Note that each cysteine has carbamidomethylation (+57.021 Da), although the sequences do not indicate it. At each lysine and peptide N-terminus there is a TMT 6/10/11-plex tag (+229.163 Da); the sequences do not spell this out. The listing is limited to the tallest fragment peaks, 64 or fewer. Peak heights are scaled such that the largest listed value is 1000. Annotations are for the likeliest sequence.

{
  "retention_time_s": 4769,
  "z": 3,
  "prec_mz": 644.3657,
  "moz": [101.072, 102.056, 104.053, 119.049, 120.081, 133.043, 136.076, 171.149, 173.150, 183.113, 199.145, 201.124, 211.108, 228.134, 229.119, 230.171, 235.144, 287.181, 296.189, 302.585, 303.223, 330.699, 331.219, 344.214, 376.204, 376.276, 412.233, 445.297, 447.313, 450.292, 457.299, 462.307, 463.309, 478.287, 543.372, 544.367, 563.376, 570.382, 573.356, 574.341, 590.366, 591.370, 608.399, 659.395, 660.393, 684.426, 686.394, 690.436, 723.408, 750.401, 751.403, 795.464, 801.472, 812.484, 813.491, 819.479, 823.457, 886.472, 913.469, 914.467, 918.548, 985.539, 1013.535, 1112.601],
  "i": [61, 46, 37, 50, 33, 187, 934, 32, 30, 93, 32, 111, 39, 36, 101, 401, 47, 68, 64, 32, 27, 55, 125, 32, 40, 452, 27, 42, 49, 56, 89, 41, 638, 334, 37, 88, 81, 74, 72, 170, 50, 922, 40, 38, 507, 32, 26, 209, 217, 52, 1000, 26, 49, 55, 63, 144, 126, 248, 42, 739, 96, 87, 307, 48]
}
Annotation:
376.276 y1 +K
463.309 y2 +S
296.189 y3 2+ +Q
690.436 y4 +V
819.479 y5 +E
918.548 y6 +V
331.219 b1 +T
478.287 b2 +F
591.370 b3 +L
751.403 b4 +C
914.467 b5 +Y
1013.535 b6 +V
1112.601 b7 +V
445.297 y2-H2O
574.341 y3-NH3
287.181 y3-H2O 2+
801.472 y5-H2O
573.356 b3-H2O
303.223 a1
450.292 a2
563.376 a3
723.408 a4
886.472 a5
985.539 a6
171.149 int(VV-CO)
199.145 int(VV)
201.124 int(VE-CO)
211.108 int(VE-H2O)
228.134 int(VQ)
229.119 int(VE)
101.072 immonium Q
102.056 immonium E
120.081 immonium F
133.043 immonium C(cam)
136.076 immonium Y
230.171 cleaved tag
ID: TFLCYVVEVQSK
Reliability: 0.99
Close rivals: none
Calculated mass: 1930.0640 Da | Intensity explained: 81% | Cleavages seen: 11 of 11 | From protein: C->U-editing enzyme APOBEC-2 (Apobec2, Q9WV35) | Species: Mus musculus | Residues whose order the peaks leave open: none
Likely interfering peptide: NLINQMLTINPAK [z=3] - y2 447.313, b2 457.299, y3 544.367, b3 570.382, b4 684.426, b5 812.484

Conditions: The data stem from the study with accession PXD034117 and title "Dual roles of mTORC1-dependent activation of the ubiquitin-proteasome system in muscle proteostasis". Organism of origin: Mus musculus. The sample: material: skeletal muscle. Protein cleavage by trypsin. Which instrument? Q Exactive HF.